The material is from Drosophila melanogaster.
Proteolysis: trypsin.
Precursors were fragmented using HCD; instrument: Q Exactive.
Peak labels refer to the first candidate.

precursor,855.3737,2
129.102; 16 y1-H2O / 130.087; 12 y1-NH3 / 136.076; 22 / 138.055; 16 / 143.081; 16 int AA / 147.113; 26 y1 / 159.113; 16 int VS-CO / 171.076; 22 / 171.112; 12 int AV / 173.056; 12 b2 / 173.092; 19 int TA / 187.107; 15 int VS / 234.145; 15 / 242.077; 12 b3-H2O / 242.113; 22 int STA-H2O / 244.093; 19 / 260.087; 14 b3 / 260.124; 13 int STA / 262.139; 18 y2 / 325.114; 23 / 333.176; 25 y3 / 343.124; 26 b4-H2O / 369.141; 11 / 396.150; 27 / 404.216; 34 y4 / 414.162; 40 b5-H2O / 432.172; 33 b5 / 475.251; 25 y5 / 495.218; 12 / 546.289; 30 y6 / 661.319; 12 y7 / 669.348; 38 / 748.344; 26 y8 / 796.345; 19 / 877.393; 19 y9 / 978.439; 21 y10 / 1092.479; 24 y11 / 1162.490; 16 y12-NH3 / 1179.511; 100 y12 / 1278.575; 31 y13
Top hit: GDSTAVSNTESDAAAADK
Posterior probability: 99%
PTMs: none | Backbone bonds with an ion: 15 of 17 | Taxon: Drosophila melanogaster | Observed mass: 1708.733 Da